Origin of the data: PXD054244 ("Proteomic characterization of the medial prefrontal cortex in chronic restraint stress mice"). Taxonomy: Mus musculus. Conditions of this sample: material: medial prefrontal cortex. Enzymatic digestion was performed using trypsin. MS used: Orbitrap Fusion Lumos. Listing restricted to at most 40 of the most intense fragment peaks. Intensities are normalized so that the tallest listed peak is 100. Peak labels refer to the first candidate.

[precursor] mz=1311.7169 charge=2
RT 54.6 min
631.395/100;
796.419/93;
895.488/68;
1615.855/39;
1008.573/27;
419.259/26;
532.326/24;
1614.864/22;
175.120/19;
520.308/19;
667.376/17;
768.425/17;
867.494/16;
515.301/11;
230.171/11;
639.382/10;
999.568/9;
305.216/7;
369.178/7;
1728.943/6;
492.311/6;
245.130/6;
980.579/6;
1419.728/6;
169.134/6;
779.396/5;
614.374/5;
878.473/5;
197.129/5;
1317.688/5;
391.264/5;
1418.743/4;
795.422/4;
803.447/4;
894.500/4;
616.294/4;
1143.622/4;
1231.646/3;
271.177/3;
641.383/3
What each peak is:
y1	175.120
y4	532.326
y5	631.395
y7	803.447
y9	999.568
y11	1143.622
y13	1317.688
y14	1418.743
y16	1614.864
b1	419.259
b2	520.308
b3	667.376
b4	796.419
b5	895.488
b6	1008.573
y2-NH3	271.177
y4-NH3	515.301
y5-NH3	614.374
b4-NH3	779.396
a1	391.264
a2	492.311
a3	639.382
a4	768.425
a5	867.494
a6	980.579
int. PV-CO	169.134
int. PV	197.129
int. PF	245.130
int. PVGD	369.178
intact tag	305.216
y16 13C	1615.855
Match: [TMTpro]-NTFEVIPVTSSGSPVGDVPFIR [99%]
Chemical formula: C113[13C]7H189N27[15N]2O36 | Calculated monoisotopic mass: 2621.4026 Da | Precursor mass error: +6.4 ppm | Explained intensity: 93% | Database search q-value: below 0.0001